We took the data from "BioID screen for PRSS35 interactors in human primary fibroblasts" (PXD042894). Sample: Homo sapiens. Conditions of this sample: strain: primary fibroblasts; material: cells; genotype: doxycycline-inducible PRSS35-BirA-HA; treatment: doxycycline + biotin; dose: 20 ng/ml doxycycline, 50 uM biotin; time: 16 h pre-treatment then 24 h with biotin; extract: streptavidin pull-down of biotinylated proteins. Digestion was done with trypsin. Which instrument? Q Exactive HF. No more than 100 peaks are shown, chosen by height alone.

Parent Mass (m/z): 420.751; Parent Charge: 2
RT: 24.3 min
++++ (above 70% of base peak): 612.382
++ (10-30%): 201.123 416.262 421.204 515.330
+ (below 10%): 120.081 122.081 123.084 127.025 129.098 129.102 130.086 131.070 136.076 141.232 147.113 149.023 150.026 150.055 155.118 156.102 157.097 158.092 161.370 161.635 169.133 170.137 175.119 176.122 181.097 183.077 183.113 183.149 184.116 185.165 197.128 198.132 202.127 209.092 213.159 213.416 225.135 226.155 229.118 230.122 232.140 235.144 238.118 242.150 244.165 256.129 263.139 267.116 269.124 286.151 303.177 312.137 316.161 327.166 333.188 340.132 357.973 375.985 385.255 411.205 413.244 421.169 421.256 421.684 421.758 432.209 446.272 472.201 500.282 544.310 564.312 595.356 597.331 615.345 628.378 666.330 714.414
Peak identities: 175.119: y1, 303.177: y2, 416.262: y3, 515.330: y4, 612.382: y5, 229.118: b2, 158.092: y1-NH3, 286.151: y2-NH3, 595.356: y5-NH3, 201.123: a2, 169.133: int. PV-CO, 185.165: int. VI-CO, 197.128: int. PV, 213.159: int. VI, 242.150: int. IQ, 170.137: int. PV-CO M+1, 176.122: y1 M+1, 198.132: int. PV M+1, 202.127: a2 M+1, 230.122: b2 M+1
Best match: VEPVIQR
Est. probability: 0.99
Modified residues: none | Elemental formula: C37H65N11O11 | Monoisotopic mass: 839.4865 Da | Explained intensity: 66% | Backbone bonds with an ion: 5 of 6 | Protein: DBH-like monooxygenase protein 1 (MOXD1, Q6UVY6) | Location: 222-228 | Neutral mass: 839.487 Da